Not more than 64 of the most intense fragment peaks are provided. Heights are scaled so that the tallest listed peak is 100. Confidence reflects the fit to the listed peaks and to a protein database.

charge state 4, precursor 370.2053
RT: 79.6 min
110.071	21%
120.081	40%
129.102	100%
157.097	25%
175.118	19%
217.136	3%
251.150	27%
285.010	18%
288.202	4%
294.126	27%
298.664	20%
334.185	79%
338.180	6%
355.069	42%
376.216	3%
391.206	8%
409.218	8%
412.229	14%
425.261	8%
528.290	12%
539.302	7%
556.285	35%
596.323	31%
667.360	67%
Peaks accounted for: 175.12: y1+; 288.20: y2+; 425.26: y3+; 539.30: y4+; 596.32: y5+; 298.66: y5++; 667.36: y6+; 334.19: y6++; 412.23: y8++; 251.15: b2+; 338.18: b3+; 409.22: b4+; 556.29: b5+; 391.21: b4-H2O+; 528.29: a5+; 129.10: int. VG-CO; 157.10: int. VG; 110.07: imm(H); 120.08: imm(F)
Putative peptide: IHSAFVGVAGNHIR
Estimated probability: 99%
PTMs: none; Monoisotopic mass: 1476.7950 Da; Intensity explained: 85%; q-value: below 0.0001; From protein: Cell division protein FtsA (ftsA, Q88N72); Measured neutral mass: 1476.792 Da; Order not shown by the fragments: I1-H2, G7-V8

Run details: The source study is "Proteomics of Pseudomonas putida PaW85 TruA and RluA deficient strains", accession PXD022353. Sampled organism(s): Pseudomonas putida KT2440. Recorded for this sample: strain: PaW85 (KT2440 isogenic); material: whole cells; genotype: truA deletion; medium: M9 glucose + casamino acids; time: mid-log phase. The peptides come from proteins digested with trypsin. These spectra were measured on LTQ Orbitrap XL.